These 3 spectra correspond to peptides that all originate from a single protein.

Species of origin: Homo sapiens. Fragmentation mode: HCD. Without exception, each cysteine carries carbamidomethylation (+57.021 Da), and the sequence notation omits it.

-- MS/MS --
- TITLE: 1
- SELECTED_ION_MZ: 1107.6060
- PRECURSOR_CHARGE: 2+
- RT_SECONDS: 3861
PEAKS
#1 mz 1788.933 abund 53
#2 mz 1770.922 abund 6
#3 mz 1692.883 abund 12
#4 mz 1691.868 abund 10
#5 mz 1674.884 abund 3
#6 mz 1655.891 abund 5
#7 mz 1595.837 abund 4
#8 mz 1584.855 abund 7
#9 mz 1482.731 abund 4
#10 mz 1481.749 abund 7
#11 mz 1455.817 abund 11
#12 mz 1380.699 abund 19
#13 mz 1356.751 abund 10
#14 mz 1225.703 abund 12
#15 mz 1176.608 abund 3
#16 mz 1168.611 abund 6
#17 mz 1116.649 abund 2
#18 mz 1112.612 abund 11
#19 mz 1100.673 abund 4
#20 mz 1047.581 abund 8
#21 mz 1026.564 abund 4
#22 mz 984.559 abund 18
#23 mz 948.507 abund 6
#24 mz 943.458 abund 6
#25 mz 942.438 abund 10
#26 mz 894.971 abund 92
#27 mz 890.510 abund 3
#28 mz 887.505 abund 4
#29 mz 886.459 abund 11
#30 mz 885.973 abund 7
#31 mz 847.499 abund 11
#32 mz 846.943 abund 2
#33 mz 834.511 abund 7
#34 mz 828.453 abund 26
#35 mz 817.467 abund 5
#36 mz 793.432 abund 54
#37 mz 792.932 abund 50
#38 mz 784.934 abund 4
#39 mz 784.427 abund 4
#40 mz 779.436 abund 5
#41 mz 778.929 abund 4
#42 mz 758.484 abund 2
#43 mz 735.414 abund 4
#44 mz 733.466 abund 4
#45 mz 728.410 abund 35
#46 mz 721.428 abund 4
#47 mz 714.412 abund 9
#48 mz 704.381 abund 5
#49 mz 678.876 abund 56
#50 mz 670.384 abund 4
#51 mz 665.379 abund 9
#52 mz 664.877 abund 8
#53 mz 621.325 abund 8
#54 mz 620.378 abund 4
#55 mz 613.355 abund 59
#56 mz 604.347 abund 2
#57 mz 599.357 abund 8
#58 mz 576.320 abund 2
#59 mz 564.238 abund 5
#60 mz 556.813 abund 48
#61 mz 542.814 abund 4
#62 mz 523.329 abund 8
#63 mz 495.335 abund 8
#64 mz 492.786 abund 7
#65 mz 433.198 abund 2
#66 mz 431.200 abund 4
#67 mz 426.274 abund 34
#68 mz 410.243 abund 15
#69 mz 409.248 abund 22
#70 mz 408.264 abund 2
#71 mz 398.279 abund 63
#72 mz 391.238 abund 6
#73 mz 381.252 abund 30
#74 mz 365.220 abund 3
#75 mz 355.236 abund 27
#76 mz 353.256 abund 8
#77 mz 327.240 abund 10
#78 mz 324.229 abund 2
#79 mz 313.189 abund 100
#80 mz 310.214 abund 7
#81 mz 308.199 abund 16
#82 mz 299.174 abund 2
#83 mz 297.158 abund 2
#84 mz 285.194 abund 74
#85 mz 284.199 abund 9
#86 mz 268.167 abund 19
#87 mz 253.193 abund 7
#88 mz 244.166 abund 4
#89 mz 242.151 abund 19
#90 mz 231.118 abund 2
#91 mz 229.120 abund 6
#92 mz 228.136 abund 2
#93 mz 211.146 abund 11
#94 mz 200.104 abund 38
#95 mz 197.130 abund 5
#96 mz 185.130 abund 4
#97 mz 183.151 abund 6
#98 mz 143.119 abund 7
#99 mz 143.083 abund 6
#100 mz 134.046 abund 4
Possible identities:
1) AAGLLPPLTPDLLHQLMVEAD: 99%
Annotation: 134.046 is y1, 143.083 is b2, 200.104 is b3, 242.151 is internal AGL, 284.199 is internal GLL, 285.194 is a4, 308.199 is internal LPP, 313.189 is b4, 324.229 is internal LLP, 355.236 is internal AGLL, 381.252 is internal GLLP, 398.279 is a5, 408.264 is b5-H2O, 409.248 is internal PPLT, 426.274 is b5, 431.200 is internal MVEA, 433.198 is y4, 495.335 is a6, 523.329 is b6, 564.238 is y5, 576.320 is internal PDLLH, 620.378 is b7, 621.325 is internal PPLTPD, 704.381 is internal PDLLHQ, 733.466 is b8, 817.467 is b16-NH3 2+, 834.511 is b9, 885.973 is y16-H2O 2+, 886.459 is y16-NH3 2+, 894.971 is y16 2+, 942.438 is y8, 1168.611 is y10, 1380.699 is y12, 1481.749 is y13, 1691.868 is y15, 1692.883 is y15 M+1, 1770.922 is y16-H2O, 1788.933 is y16

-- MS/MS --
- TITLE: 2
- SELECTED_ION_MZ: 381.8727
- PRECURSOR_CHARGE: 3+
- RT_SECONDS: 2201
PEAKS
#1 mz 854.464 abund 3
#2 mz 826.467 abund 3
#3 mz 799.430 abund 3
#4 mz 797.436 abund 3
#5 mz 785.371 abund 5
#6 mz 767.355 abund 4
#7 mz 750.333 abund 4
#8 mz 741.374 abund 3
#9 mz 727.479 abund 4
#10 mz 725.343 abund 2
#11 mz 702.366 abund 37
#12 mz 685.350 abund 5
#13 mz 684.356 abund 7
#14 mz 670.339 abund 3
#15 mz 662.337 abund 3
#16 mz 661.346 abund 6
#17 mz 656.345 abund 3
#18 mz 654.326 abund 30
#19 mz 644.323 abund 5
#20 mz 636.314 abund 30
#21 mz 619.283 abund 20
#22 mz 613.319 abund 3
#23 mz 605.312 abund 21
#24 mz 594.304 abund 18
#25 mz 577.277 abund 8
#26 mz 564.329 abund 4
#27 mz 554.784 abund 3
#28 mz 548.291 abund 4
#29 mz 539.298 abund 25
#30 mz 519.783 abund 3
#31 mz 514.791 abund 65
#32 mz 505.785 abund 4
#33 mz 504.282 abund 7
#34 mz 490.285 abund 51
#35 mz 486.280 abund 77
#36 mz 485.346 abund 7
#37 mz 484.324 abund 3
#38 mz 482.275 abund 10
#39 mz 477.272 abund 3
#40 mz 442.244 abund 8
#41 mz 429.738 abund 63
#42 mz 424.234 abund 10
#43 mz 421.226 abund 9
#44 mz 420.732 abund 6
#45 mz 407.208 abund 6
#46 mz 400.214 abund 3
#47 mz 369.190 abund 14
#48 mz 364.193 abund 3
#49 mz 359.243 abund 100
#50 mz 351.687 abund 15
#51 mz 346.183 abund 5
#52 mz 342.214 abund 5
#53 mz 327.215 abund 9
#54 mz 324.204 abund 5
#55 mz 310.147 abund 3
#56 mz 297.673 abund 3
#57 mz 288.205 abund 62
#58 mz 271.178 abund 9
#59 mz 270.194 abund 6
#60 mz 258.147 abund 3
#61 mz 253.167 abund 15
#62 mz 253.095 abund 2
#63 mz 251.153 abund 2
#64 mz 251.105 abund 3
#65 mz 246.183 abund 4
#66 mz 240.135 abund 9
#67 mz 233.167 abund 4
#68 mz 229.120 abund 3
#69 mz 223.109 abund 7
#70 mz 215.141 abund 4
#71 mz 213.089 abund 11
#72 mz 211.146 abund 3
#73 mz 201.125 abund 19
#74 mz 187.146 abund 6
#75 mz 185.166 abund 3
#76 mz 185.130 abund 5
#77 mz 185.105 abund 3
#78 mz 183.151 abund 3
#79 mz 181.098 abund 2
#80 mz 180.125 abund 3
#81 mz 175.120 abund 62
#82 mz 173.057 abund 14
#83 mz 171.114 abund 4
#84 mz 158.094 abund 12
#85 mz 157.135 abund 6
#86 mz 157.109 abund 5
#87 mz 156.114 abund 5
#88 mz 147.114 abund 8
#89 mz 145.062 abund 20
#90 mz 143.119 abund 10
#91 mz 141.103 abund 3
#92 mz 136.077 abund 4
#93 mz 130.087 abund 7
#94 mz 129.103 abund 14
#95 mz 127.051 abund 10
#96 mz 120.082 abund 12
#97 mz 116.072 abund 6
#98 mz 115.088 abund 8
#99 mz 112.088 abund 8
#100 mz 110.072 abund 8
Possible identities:
1) DGLRPDMALR: 99%
Annotation: 112.088 is R-NH3 immonium, 143.119 is internal GL-CO, 145.062 is a2, 157.109 is y1-H2O, 157.135 is internal AL-CO, 158.094 is y1-NH3, 171.114 is internal GL, 173.057 is b2, 175.120 is y1, 180.125 is y3 2+, 185.130 is internal AL, 213.089 is internal PD, 258.147 is a3, 270.194 is y2-H2O, 271.178 is y2-NH3, 288.205 is y2, 327.215 is internal GLR, 342.214 is y3-NH3, 351.687 is y6 2+, 359.243 is y3, 369.190 is internal RPD, 420.732 is y7-H2O 2+, 421.226 is y7-NH3 2+, 424.234 is b4-H2O, 429.738 is y7 2+, 442.244 is b4, 477.272 is y8-H2O 2+, 482.275 is internal LRPD, 486.280 is y8 2+, 490.285 is y4, 505.785 is y9-H2O 2+, 514.791 is y9 2+, 539.298 is b5, 605.312 is y5, 636.314 is b6-H2O, 654.326 is b6, 684.356 is y6-H2O, 702.366 is y6, 767.355 is b7-H2O, 785.371 is b7

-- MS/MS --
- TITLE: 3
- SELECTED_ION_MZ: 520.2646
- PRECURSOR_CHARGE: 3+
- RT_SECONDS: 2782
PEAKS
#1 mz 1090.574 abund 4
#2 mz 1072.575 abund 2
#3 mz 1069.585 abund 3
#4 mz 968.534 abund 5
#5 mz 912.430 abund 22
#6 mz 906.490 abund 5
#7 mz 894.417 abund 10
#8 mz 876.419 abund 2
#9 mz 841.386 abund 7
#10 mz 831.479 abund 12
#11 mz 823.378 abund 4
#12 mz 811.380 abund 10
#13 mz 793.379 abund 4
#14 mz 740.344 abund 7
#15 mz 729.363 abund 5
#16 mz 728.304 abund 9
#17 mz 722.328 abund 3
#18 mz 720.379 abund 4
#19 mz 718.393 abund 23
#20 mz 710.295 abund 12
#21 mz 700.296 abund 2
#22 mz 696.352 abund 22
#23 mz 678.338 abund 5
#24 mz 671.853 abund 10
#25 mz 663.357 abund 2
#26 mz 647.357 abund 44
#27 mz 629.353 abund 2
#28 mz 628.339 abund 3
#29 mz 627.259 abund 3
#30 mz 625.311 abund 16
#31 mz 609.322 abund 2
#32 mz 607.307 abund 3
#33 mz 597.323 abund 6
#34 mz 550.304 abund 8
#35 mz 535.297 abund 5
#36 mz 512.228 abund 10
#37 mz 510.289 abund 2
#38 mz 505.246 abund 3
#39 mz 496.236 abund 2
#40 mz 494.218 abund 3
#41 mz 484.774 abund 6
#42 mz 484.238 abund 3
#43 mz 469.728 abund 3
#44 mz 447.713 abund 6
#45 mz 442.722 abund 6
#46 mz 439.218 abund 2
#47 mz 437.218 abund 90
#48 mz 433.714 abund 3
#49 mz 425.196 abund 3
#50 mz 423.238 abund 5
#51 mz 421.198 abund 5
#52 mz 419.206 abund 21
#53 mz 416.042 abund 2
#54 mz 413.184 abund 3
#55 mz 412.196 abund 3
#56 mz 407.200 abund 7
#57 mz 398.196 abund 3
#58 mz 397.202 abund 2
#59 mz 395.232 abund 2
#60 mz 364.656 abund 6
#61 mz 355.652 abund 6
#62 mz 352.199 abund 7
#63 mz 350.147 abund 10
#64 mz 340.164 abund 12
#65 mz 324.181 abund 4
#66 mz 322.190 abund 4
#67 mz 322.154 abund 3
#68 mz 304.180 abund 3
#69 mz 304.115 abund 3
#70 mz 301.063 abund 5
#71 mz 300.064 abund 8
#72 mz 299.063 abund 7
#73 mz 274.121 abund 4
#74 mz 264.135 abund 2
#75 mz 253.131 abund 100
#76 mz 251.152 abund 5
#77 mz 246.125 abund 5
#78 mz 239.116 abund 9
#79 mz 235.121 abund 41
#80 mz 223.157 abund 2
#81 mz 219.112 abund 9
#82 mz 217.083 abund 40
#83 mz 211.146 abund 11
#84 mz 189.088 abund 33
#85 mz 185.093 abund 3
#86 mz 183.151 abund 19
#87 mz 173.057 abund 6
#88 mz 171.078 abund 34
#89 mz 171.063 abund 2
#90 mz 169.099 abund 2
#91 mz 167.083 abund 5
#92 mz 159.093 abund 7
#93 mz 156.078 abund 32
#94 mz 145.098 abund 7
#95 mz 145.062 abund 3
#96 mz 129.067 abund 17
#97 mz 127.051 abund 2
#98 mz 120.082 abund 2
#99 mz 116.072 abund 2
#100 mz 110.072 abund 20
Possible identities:
1) TDSWTHLAPLPSPH: 99%
Annotation: 110.072 is H immonium, 156.078 is y1, 159.093 is W immonium, 167.083 is internal PS-H2O, 169.099 is internal AP, 183.151 is internal PL-CO, 185.093 is internal PS, 189.088 is a2, 211.146 is internal PL, 217.083 is b2, 219.112 is y4 2+, 223.157 is internal HL-CO, 235.121 is y2-H2O, 239.116 is internal TH, 246.125 is internal SW-CO, 251.152 is internal HL, 253.131 is y2, 274.121 is internal SW, 304.115 is b3, 322.154 is y3-H2O, 322.190 is internal HLA, 324.181 is y6 2+, 340.164 is y3, 352.199 is internal THL, 355.652 is b6-H2O 2+, 364.656 is b6 2+, 395.232 is internal PLPS, 412.196 is b7-H2O 2+, 419.206 is y4-H2O, 421.198 is b7 2+, 423.238 is internal THLA, 425.196 is internal WTH, 437.218 is y4, 447.713 is b8-H2O 2+, 484.774 is y9 2+, 496.236 is b9-H2O 2+, 505.246 is b9 2+, 512.228 is internal SWTH, 535.297 is y10 2+, 550.304 is y5, 628.339 is y11 2+, 647.357 is y6, 671.853 is y12 2+, 710.295 is b6-H2O, 718.393 is y7, 728.304 is b6, 729.363 is y13 2+, 823.378 is b7-H2O, 831.479 is y8, 841.386 is b7, 894.417 is b8-H2O, 912.430 is b8, 968.534 is y9, 1069.585 is y10

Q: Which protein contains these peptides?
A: Kelch-like protein 33 (KLHL33, A6NCF5).

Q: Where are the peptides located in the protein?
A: AAGLLPPLTPDLLHQLMVEAD (177-197), DGLRPDMALR (217-226), TDSWTHLAPLPSPH (442-455).

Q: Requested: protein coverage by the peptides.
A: 45 out of 533 residues (8%).